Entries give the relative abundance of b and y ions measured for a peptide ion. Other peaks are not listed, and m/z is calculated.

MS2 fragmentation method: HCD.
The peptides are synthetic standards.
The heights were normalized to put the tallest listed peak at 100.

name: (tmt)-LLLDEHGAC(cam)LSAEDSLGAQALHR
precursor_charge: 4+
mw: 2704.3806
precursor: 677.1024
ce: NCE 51
Mz: [156.593, 175.119, 312.178, 343.254, 425.262, 456.338, 475.779, 496.299, 504.290, 539.808, 569.422, 619.824, 624.358, 676.366, 684.449, 695.395, 719.882, 752.416, 813.492, 865.500, 950.551, 952.532, 1007.572, 1078.609]
ab: [3.00, 54.98, 17.00, 37.01, 11.00, 36.01, 54.00, 20.00, 91.99, 39.99, 17.00, 18.01, 9.00, 2.00, 100.00, 7.00, 1.00, 27.00, 79.98, 3.00, 5.00, 3.00, 4.00, 2.00]
label: ["y_2²⁺", "y_1", "y_2", "b_1", "y_3", "b_2", "b_6²⁺", "y_4", "b_7²⁺", "b_8²⁺", "b_3", "b_9²⁺", "y_5", "b_10²⁺", "b_4", "y_6", "b_11²⁺", "y_7", "b_5", "y_8", "b_6", "y_9", "b_7", "b_8"]

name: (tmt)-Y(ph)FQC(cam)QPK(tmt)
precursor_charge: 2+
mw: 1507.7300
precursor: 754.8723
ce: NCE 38
Mz: [376.276, 473.200, 473.328, 601.387, 620.268, 748.327, 761.418, 889.476, 908.357]
ab: [27.00, 39.99, 100.00, 7.00, 15.00, 21.00, 13.00, 8.00, 16.00]
label: ["y_1", "b_1", "y_2", "y_3", "b_2", "b_3", "y_4", "y_5", "b_4"]

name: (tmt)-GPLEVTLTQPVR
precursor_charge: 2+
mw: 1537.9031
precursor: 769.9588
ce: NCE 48
Mz: [175.119, 274.187, 287.192, 357.219, 371.240, 384.244, 497.328, 499.299, 600.346, 626.371, 713.430, 725.440, 814.478, 826.487, 913.547, 939.571, 1040.619, 1042.589, 1155.673, 1252.726]
ab: [64.01, 2.00, 43.99, 3.00, 28.00, 8.00, 29.00, 7.00, 7.00, 100.00, 5.00, 31.01, 6.00, 24.00, 9.00, 5.00, 2.00, 4.00, 2.00, 2.00]
label: ["y_1", "y_2", "b_1", "y_6²⁺", "y_3", "b_2", "b_3", "y_4", "y_5", "b_4", "y_6", "b_5", "y_7", "b_6", "y_8", "b_7", "b_8", "y_9", "y_10", "y_11"]

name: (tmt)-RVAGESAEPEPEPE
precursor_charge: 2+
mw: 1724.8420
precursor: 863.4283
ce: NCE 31
Mz: [148.060, 245.113, 374.156, 471.209, 515.280, 563.806, 628.328, 676.854, 697.304, 741.375, 742.441, 789.902, 900.510, 1029.553, 1255.648, 1481.743]
ab: [2.00, 100.00, 2.00, 16.00, 6.00, 5.00, 28.00, 7.00, 11.00, 70.02, 4.00, 3.00, 2.00, 26.00, 26.00, 13.00]
label: ["y_1", "y_2", "y_3", "y_4", "b_8²⁺", "b_9²⁺", "b_10²⁺", "b_11²⁺", "y_6", "b_12²⁺", "b_5", "b_13²⁺", "b_7", "b_8", "b_10", "b_12"]

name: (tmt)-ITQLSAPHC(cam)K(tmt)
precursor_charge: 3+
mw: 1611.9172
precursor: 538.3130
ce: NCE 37
Mz: [337.186, 343.254, 376.276, 385.713, 421.231, 444.302, 464.747, 521.289, 536.306, 539.316, 572.361, 619.332, 635.842, 673.365, 685.445, 770.418, 772.477, 841.455, 843.514, 928.487, 1041.571]
ab: [56.01, 13.00, 29.00, 50.98, 4.00, 12.00, 2.00, 2.00, 100.00, 7.00, 47.00, 2.00, 2.00, 33.01, 26.00, 39.99, 48.00, 4.00, 35.01, 7.00, 2.00]
label: ["y_3²⁺", "b_1", "y_1", "y_4²⁺", "y_5²⁺", "b_2", "y_6²⁺", "y_7²⁺", "y_2", "b_8²⁺", "b_3", "b_9²⁺", "y_9²⁺", "y_3", "b_4", "y_4", "b_5", "y_5", "b_6", "y_6", "y_7"]

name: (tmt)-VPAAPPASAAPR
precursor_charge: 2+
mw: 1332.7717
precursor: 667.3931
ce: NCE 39
Mz: [175.119, 272.172, 329.239, 335.188, 343.209, 383.714, 414.246, 426.291, 497.328, 501.278, 503.277, 568.366, 572.315, 669.368, 766.421, 837.458, 908.495, 1005.548]
ab: [6.00, 9.00, 100.00, 4.00, 3.00, 13.00, 2.00, 3.00, 8.00, 3.00, 1.00, 23.00, 1.00, 7.00, 22.00, 5.00, 5.00, 87.99]
label: ["y_1", "y_2", "b_1", "y_7²⁺", "y_3", "y_8²⁺", "y_4", "b_2", "b_3", "y_5", "y_11²⁺", "b_4", "y_6", "y_7", "y_8", "y_9", "y_10", "y_11"]

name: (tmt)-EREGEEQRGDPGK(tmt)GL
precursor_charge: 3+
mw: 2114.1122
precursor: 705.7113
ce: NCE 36
Mz: [350.731, 359.213, 515.314, 578.835, 603.403, 622.315, 643.357, 644.357, 650.826, 700.456, 708.339, 736.389, 800.910, 830.421, 872.504, 959.463, 1415.671]
ab: [2.00, 2.00, 2.00, 13.00, 2.00, 5.00, 4.00, 2.00, 2.00, 49.00, 100.00, 2.00, 2.00, 3.00, 2.00, 6.00, 1.00]
label: ["y_5²⁺", "b_1", "b_2", "y_9²⁺", "y_4", "b_8²⁺", "y_10²⁺", "b_3", "b_9²⁺", "y_5", "b_10²⁺", "y_12²⁺", "y_13²⁺", "b_5", "y_7", "b_6", "b_10"]

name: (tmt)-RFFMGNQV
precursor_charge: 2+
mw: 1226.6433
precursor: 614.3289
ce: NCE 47
Mz: [118.086, 246.145, 360.188, 386.271, 406.228, 434.739, 491.760, 533.340, 680.408, 811.449, 868.470, 982.513]
ab: [42.99, 8.00, 13.00, 100.00, 18.01, 33.01, 62.99, 21.00, 48.00, 24.00, 42.99, 47.00]
label: ["y_1", "y_2", "y_3", "b_1", "b_4²⁺", "b_5²⁺", "b_6²⁺", "b_2", "b_3", "b_4", "b_5", "b_6"]

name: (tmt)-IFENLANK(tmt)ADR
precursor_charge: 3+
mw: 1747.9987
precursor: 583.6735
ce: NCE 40
Mz: [175.119, 290.146, 343.254, 359.724, 361.183, 416.746, 452.264, 490.323, 508.806, 565.828, 619.365, 630.349, 694.919, 703.883, 730.437, 733.408, 787.951, 832.484, 846.492, 903.521, 917.529, 1016.605, 1031.572, 1130.648, 1259.691, 1406.759]
ab: [100.00, 3.00, 34.01, 2.00, 5.00, 3.00, 4.00, 18.99, 4.00, 13.00, 26.00, 7.00, 5.00, 25.00, 4.00, 38.99, 22.00, 4.00, 7.00, 6.00, 5.00, 2.00, 2.00, 3.00, 3.00, 2.00]
label: ["y_1", "y_2", "b_1", "y_4²⁺", "y_3", "y_5²⁺", "y_6²⁺", "b_2", "y_7²⁺", "y_8²⁺", "b_3", "y_9²⁺", "b_8²⁺", "y_10²⁺", "b_9²⁺", "b_4", "b_10²⁺", "y_5", "b_5", "y_6", "b_6", "y_7", "b_7", "y_8", "y_9", "y_10"]

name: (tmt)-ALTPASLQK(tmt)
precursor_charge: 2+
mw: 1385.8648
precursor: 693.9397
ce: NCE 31
Mz: [301.207, 376.276, 414.291, 436.774, 487.298, 504.334, 515.339, 617.418, 683.429, 704.450, 770.461, 775.488, 872.540, 883.545, 973.588, 1011.604, 1086.672]
ab: [28.00, 18.01, 39.99, 5.00, 1.00, 11.00, 77.98, 7.00, 6.00, 10.00, 7.00, 5.00, 100.00, 6.00, 32.01, 8.00, 21.00]
label: ["b_1", "y_1", "b_2", "y_6²⁺", "y_7²⁺", "y_2", "b_3", "y_3", "b_5", "y_4", "b_6", "y_5", "y_6", "b_7", "y_7", "b_8", "y_8"]

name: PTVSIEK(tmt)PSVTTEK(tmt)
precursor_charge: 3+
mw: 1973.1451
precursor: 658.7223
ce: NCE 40
Mz: [199.108, 298.176, 376.276, 385.208, 492.800, 498.292, 505.318, 606.366, 627.335, 674.416, 707.414, 738.937, 795.479, 806.482, 838.995, 888.530, 893.514, 939.053, 990.567, 1476.867]
ab: [70.02, 10.00, 68.02, 17.00, 2.00, 5.00, 30.00, 32.01, 10.00, 24.00, 48.00, 23.00, 15.00, 13.00, 40.99, 21.00, 15.00, 12.00, 100.00, 2.00]
label: ["b_2", "b_3", "y_1", "b_4", "b_7²⁺", "b_5", "y_2", "y_3", "b_6", "y_8²⁺", "y_4", "y_9²⁺", "y_10²⁺", "y_5", "y_11²⁺", "y_12²⁺", "y_6", "y_13²⁺", "y_7", "y_9"]

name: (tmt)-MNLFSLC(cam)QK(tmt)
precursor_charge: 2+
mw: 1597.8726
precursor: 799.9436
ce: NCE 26
Mz: [361.211, 376.276, 475.254, 504.334, 588.338, 664.365, 735.406, 777.449, 822.438, 864.481, 935.522, 1011.549, 1095.553, 1124.634, 1223.611, 1238.677]
ab: [71.00, 58.98, 41.99, 30.00, 72.02, 64.01, 77.98, 45.00, 40.99, 100.00, 33.01, 79.98, 16.00, 28.00, 26.00, 62.01]
label: ["b_1", "y_1", "b_2", "y_2", "b_3", "y_3", "b_4", "y_4", "b_5", "y_5", "b_6", "y_6", "b_7", "y_7", "b_8", "y_8"]

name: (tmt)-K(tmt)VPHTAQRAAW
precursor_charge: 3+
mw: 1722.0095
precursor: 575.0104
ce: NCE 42
Mz: [205.097, 276.134, 294.218, 343.752, 392.278, 460.808, 470.741, 511.332, 519.267, 546.850, 587.428, 610.879, 631.331, 686.497, 702.368, 803.416, 940.475, 1037.528, 1136.596]
ab: [24.00, 6.00, 100.00, 58.98, 7.00, 40.99, 6.00, 14.00, 6.00, 18.01, 47.00, 24.00, 9.00, 16.00, 25.00, 49.00, 18.01, 58.01, 7.00]
label: ["y_1", "y_2", "b_1²⁺", "b_2²⁺", "b_3²⁺", "b_4²⁺", "y_8²⁺", "b_5²⁺", "y_9²⁺", "b_6²⁺", "b_1", "b_7²⁺", "y_5", "b_2", "y_6", "y_7", "y_8", "y_9", "y_10"]

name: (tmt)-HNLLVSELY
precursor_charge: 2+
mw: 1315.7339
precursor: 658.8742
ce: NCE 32
Mz: [182.081, 295.165, 354.224, 367.229, 403.758, 447.274, 481.272, 511.795, 568.337, 594.356, 707.440, 806.509, 893.541, 1022.583, 1135.667]
ab: [21.00, 29.00, 73.00, 10.00, 37.01, 17.00, 16.00, 11.00, 3.00, 60.99, 100.00, 60.99, 15.00, 56.01, 4.00]
label: ["y_1", "y_2", "b_4²⁺", "b_1", "b_5²⁺", "b_6²⁺", "b_2", "b_7²⁺", "b_8²⁺", "b_3", "b_4", "b_5", "b_6", "b_7", "b_8"]